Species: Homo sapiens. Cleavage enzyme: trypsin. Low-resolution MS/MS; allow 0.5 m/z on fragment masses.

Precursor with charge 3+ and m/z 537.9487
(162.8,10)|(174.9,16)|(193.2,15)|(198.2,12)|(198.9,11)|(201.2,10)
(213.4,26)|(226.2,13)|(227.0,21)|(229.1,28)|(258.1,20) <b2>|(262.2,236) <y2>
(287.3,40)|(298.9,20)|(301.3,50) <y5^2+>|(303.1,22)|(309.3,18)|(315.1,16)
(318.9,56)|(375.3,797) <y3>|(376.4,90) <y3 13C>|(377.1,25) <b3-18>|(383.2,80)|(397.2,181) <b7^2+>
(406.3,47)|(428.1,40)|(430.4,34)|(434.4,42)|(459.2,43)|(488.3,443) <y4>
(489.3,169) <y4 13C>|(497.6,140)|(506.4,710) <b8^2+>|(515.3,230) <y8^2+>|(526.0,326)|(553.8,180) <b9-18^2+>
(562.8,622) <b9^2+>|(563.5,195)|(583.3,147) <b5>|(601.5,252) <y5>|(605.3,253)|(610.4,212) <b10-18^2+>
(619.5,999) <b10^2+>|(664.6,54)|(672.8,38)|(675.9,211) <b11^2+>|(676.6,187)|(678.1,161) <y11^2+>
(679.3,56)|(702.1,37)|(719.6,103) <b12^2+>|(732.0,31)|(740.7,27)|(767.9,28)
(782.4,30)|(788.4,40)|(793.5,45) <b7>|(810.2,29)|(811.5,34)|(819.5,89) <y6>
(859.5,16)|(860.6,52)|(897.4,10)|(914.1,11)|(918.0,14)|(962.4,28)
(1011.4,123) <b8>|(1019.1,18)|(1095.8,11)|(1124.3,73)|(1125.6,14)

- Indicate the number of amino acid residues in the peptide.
  The peptide has 13 residues.

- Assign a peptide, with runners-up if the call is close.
  C[+57.0215]PHSTPLW[+31.9898]LLLSR
Conf.: 90%